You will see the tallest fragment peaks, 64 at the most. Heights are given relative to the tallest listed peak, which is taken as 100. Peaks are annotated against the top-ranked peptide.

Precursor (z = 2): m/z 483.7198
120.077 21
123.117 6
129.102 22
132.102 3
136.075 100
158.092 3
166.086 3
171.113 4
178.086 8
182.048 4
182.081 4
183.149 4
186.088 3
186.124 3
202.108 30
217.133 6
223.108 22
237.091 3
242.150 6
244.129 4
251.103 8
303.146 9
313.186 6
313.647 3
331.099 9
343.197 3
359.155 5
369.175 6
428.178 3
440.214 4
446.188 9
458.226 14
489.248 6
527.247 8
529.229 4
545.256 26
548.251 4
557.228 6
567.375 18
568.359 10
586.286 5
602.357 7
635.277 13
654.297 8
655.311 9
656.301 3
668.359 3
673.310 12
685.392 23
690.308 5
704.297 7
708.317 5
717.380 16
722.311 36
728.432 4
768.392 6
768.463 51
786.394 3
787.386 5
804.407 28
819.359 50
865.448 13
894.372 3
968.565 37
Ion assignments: 166.086: y1+ +F, 303.146: y2+ +H, 548.251: y5+ +TGS, 635.277: y6+ +S, 722.311: y7+ +S, 819.359: y8+ +P, 704.297: y7-H2O+, 217.133: a2+
Assignment: FPSSTGSHF, 0.99
Elemental formula: C44H59N11O14; Theoretical neutral mass: 965.4243 Da; Error: +0.8 ppm; Bond coverage: 6 of 8; From protein: Signal peptide peptidase-like 3 (SPPL3, Q8TCT6); Location: 256-264; Observed mass: 965.425 Da; Order taken from the database: T5-S7

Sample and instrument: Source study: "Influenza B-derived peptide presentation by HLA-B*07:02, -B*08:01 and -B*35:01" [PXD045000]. Sample: Homo sapiens. Recorded for this sample: strain: C1R.B*35:01; material: B-lymphoblastoid cells; genotype: transfected with HLA-B*35:01; treatment: uninfected; extract: HLA class I peptides immunopurified with W6/32 antibody; fraction: pool 3. Was there a digestion step? No, the peptides were measured without protease treatment. The peptides were measured on Q Exactive.